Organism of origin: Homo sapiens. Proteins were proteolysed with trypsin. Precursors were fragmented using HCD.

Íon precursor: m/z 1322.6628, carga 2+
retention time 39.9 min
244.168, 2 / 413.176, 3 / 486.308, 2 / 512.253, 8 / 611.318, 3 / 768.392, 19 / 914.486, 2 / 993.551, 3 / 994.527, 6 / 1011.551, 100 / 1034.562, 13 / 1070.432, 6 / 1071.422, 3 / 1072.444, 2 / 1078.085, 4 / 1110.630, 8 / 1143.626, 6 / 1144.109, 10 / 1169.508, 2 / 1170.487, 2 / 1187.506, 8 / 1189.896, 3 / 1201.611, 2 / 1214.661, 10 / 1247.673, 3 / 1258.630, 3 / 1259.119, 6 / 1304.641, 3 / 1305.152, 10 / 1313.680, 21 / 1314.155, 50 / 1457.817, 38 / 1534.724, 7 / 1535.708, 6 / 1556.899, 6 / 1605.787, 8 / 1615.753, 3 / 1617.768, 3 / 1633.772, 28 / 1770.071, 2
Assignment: ENDMSPSNNVVPIHVPPTTENKPK [very likely, 90%]
Theoretical neutral mass: 2643.2963 Da | Intensity explained: 81% | Protein match: Ras-related protein Rab-11A (RAB11A, P62491) | Residues: 186-209 | Observed mass: 2643.311 Da | Order taken from the database: E1-D3, P6-V10, P12-I13, P17-E20, N21-K22, P23-K24
Fragment assignments: y2 244.168; y4 486.308; internal PSNNV 512.253; internal PSNNVV 611.318; y8 914.486; y9-H2O 993.551; y9-NH3 994.527; y9 1011.551; y19 2+ 1034.562; b10-H2O 1070.432; b10-NH3 1071.422; y20 2+ 1078.085; y10 1110.630; y21 2+ 1143.626; b11-H2O 1169.508; b11-NH3 1170.487; b11 1187.506; y11 1247.673; parent-H2O 2+ 1313.680; parent-NH3 2+ 1314.155; y13 1457.817; b14 1534.724; y14 1556.899; a15 1605.787; b15-H2O 1615.753; b15 1633.772